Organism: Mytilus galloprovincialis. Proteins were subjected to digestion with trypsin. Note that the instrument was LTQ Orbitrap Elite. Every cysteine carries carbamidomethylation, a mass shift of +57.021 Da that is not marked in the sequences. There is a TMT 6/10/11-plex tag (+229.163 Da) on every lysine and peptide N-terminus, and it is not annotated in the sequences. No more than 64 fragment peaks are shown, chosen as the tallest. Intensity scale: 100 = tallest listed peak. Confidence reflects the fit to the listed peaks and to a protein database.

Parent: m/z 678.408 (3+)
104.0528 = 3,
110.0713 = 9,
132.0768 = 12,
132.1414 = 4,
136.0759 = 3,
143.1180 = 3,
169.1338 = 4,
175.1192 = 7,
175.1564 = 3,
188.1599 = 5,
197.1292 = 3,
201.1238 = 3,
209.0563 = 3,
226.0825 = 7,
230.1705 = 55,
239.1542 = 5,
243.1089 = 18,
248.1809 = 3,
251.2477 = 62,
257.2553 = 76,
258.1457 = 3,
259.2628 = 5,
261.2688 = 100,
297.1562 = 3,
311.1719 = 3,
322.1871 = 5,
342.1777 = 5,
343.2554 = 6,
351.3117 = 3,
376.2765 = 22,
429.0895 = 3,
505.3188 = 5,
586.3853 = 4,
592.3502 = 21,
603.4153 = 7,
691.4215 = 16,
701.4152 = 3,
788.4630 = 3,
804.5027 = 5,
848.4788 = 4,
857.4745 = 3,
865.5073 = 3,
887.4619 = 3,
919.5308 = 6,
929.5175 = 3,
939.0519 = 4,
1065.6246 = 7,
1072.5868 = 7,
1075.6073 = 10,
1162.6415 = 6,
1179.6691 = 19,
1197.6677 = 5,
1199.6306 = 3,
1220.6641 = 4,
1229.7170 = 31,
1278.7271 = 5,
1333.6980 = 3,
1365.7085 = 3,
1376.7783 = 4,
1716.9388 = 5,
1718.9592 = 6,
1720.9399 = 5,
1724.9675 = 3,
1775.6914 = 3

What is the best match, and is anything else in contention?
IKEEGVDIVSEK
Conf.: very strong

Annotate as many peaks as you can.
y1	376.2765
y2	505.3188
y3	592.3502
y4	691.4215
y5	804.5027
y6	919.5308
y10	1333.6980
b1	343.2554
b7	1229.7170
intact tag	230.1705

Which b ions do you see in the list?
b1 and b7.

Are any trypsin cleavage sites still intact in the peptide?
1 in total, after K2.